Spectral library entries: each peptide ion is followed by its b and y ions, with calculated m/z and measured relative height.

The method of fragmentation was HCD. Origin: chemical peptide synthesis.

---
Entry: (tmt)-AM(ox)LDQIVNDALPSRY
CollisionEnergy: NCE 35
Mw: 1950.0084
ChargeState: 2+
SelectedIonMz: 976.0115
peakList:
  182.081: 30  # y1
  301.207: 420  # b1
  338.182: 40  # y2
  425.214: 30  # y3
  448.243: 100  # b2
  522.267: 370  # y4
  561.327: 30  # b3
  635.351: 90  # y5
  676.354: 140  # b4
  706.388: 1000  # y6
  804.412: 120  # b5
  821.415: 60  # y7
  885.474: 20  # b14++
  917.496: 80  # b6
  1016.565: 40  # b7
  1034.526: 100  # y9
  1147.611: 50  # y10
  1245.635: 40  # b9
  1275.669: 170  # y11
  1316.672: 20  # b10
  1390.696: 50  # y12
  1429.756: 10  # b11
  1503.780: 20  # y13

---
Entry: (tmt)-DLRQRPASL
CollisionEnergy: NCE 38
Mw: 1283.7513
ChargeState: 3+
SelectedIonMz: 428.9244
peakList:
  132.102: 100  # y1
  219.134: 90  # y2
  307.695: 70  # b3++
  345.197: 1000  # b1
  371.724: 30  # b4++
  387.224: 30  # y4
  414.246: 800  # y7++
  449.775: 20  # b5++
  458.281: 30  # b2
  470.788: 720  # y8++
  533.820: 10  # b7++
  543.325: 30  # y5
  671.383: 70  # y6
  742.441: 10  # b4

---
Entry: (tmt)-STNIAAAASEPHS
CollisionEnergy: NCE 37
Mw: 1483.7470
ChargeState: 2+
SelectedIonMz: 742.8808
peakList:
  243.109: 520  # y2
  314.140: 20  # y6++
  317.202: 90  # b1
  340.162: 1000  # y3
  418.250: 90  # b2
  469.204: 20  # y4
  532.293: 380  # b3
  556.236: 50  # y5
  627.273: 40  # y6
  645.377: 490  # b4
  690.359: 50  # b12++
  698.310: 20  # y7
  716.414: 640  # b5
  769.348: 10  # y8
  787.451: 740  # b6
  840.385: 20  # y9
  858.488: 610  # b7
  929.525: 430  # b8
  1016.557: 340  # b9
  1145.600: 460  # b10

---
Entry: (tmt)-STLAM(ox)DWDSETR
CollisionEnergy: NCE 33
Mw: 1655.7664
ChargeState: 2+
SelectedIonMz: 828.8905
peakList:
  175.119: 250  # y1
  276.167: 620  # y2
  317.202: 190  # b1
  405.209: 20  # y3
  418.250: 250  # b2
  492.241: 1000  # y4
  531.334: 300  # b3
  602.371: 370  # b4
  607.268: 50  # y5
  749.406: 30  # b5
  793.348: 910  # y6
  864.433: 220  # b6
  908.374: 110  # y7
  1055.410: 20  # y8
  1165.540: 160  # b8
  1381.614: 30  # b10

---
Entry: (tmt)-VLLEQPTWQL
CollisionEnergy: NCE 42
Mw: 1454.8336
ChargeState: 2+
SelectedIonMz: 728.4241
peakList:
  132.102: 80  # y1
  260.160: 60  # y2
  329.239: 580  # b1
  442.323: 880  # b2
  446.240: 20  # y3
  555.407: 730  # b3
  684.449: 1000  # b4
  812.508: 720  # b5
  909.561: 40  # b6
  1010.608: 80  # b7

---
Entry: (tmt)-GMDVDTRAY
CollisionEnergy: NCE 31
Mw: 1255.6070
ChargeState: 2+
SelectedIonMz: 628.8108
peakList:
  182.081: 60  # y1
  253.118: 30  # y2
  287.192: 30  # b1
  409.219: 10  # y3
  418.232: 20  # b2
  502.755: 120  # b7++
  510.267: 1000  # y4
  533.259: 250  # b3
  538.274: 10  # b8++
  632.328: 70  # b4
  724.362: 140  # y6
  747.354: 990  # b5
  839.389: 20  # y7
  848.402: 40  # b6
  970.430: 10  # y8

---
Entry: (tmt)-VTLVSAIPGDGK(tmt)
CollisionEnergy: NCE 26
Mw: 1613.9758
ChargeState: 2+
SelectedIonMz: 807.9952
peakList:
  329.239: 190  # b1
  376.276: 20  # y1
  430.286: 80  # b2
  433.297: 540  # y2
  543.370: 190  # b3
  548.324: 10  # y3
  605.346: 20  # y4
  642.439: 310  # b4
  702.398: 1000  # y5
  729.471: 120  # b5
  800.508: 270  # b6
  815.482: 140  # y6
  886.520: 100  # y7
  913.592: 770  # b7
  973.552: 270  # y8
  1072.620: 120  # y9
  1182.693: 260  # b10
  1185.704: 40  # y10
  1286.752: 120  # y11

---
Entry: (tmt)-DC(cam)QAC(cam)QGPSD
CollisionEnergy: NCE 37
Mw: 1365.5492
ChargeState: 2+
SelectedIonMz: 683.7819
peakList:
  134.045: 20  # y1
  221.077: 250  # y2
  318.130: 1000  # y3
  345.197: 180  # b1
  375.151: 420  # y4
  503.210: 40  # y5
  505.228: 180  # b2
  633.286: 760  # b3
  663.240: 20  # y6
  704.323: 910  # b4
  864.354: 630  # b5
  992.413: 580  # b6
  1049.434: 530  # b7

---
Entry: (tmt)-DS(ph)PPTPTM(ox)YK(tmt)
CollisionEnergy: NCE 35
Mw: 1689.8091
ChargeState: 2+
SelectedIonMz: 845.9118
peakList:
  345.197: 1000  # b1
  376.276: 510  # y1
  442.741: 30  # y5++
  512.195: 890  # b2
  539.339: 290  # y2
  590.318: 150  # y8++
  686.374: 120  # y3
  787.422: 30  # y4
  884.475: 270  # y5
  985.523: 50  # y6
  1082.575: 80  # y7
  1179.628: 640  # y8